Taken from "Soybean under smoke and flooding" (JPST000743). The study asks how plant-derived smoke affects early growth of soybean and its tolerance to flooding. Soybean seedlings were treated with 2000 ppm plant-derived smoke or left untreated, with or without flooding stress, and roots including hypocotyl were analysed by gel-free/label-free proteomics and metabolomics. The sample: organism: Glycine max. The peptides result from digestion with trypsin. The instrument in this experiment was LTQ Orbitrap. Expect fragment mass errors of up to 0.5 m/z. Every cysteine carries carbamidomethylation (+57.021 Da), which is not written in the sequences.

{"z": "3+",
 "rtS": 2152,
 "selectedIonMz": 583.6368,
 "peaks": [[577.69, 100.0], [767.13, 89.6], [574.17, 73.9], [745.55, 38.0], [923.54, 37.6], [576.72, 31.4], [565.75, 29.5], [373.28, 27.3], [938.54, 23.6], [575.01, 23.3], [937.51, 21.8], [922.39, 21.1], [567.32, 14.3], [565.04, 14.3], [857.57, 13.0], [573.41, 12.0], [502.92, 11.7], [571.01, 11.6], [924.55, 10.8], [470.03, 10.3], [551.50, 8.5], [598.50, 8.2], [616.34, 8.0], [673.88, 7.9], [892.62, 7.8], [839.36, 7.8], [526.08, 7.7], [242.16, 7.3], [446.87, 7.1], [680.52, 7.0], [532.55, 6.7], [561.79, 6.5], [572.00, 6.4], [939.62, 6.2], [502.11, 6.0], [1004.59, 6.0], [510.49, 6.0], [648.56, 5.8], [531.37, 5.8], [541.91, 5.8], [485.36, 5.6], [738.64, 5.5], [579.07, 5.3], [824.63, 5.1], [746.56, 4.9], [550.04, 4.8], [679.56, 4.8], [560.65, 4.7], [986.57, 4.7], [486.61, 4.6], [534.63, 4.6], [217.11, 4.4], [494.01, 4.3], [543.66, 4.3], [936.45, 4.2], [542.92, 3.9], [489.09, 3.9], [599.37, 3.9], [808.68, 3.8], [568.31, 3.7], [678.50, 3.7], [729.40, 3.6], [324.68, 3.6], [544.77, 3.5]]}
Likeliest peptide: TDGENVLQFPPPHVAK
Est. probability: 99%
Modifications: none
Chemical formula: C79H121N21O24
Calculated monoisotopic mass: 1747.8893 Da
Explained intensity: 43%
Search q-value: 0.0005
Stretches of unproven order: N5-V6, P10-K16
Fragment annotation:
217.11  b2
373.28  y7^2
446.87  y8^2
502.92  b9^2
551.50  y5 or b10^2
567.32  y10^2
577.69  p-H2O^3
616.34  b6
673.88  y12^2
729.40  b7
738.64  y13^2
745.55  y7
746.56  y7 isotope
767.13  y14^2
824.63  y15^2
857.57  b8
892.62  y8
986.57  b9-H2O
1004.59  b9